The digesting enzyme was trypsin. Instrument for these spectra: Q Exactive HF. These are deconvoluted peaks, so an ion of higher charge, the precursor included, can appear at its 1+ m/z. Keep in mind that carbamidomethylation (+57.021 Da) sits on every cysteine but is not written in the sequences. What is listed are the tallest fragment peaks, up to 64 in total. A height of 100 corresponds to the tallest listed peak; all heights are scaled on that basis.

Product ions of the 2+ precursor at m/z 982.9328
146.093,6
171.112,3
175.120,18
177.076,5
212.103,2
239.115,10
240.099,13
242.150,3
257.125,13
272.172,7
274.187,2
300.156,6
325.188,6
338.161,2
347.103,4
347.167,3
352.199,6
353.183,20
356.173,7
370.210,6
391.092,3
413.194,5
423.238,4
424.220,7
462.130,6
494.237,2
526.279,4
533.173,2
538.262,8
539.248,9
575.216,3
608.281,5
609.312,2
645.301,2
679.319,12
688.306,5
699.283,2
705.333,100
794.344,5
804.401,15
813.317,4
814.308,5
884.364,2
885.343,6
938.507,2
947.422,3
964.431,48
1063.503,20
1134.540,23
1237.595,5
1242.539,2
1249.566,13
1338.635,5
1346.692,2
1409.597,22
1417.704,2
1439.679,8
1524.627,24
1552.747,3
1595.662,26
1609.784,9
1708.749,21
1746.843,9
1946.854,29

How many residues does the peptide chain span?
The peptide has 18 residues.

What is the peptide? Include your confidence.
QQLADCDAVCVPGGFGDR
Est. probability: 99%
Other contenders: n/a

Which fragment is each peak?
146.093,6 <none>
171.112,3 <int. AV>
175.120,18 <y_1>
177.076,5 <none>
212.103,2 <int. PGG>
239.115,10 <b_2-H2O>
240.099,13 <b_2-NH3>
242.150,3 <int. QL>
257.125,13 <b_2>
272.172,7 <none>
274.187,2 <none>
300.156,6 <int. LAD>
325.188,6 <none>
338.161,2 <none>
347.103,4 <int. ADC>
347.167,3 <y_3>
352.199,6 <b_3-H2O>
353.183,20 <b_3-NH3>
356.173,7 <none>
370.210,6 <b_3>
391.092,3 <int. DCD>
413.194,5 <none>
423.238,4 <b_4-H2O>
424.220,7 <b_4-NH3>
462.130,6 <int. ADCD>
494.237,2 <y_4>
526.279,4 <none>
533.173,2 <none>
538.262,8 <b_5-H2O>
539.248,9 <b_5-NH3>
575.216,3 <none>
608.281,5 <y_6>
609.312,2 <none>
645.301,2 <none>
679.319,12 <none>
688.306,5 <y_7-NH3>
699.283,2 <b_6-NH3>
705.333,100 <y_7>
794.344,5 <none>
804.401,15 <y_8>
813.317,4 <b_7-H2O>
814.308,5 <b_7-NH3>
884.364,2 <b_8-H2O>
885.343,6 <b_8-NH3>
938.507,2 <none>
947.422,3 <none>
964.431,48 <y_9>
1063.503,20 <y_10>
1134.540,23 <y_11>
1237.595,5 <none>
1242.539,2 <b_11-H2O>
1249.566,13 <y_12>
1338.635,5 <none>
1346.692,2 <none>
1409.597,22 <y_13>
1417.704,2 <none>
1439.679,8 <none>
1524.627,24 <y_14>
1552.747,3 <none>
1595.662,26 <y_15>
1609.784,9 <none>
1708.749,21 <y_16>
1746.843,9 <none>
1946.854,29 <none>

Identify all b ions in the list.
b2 and b3.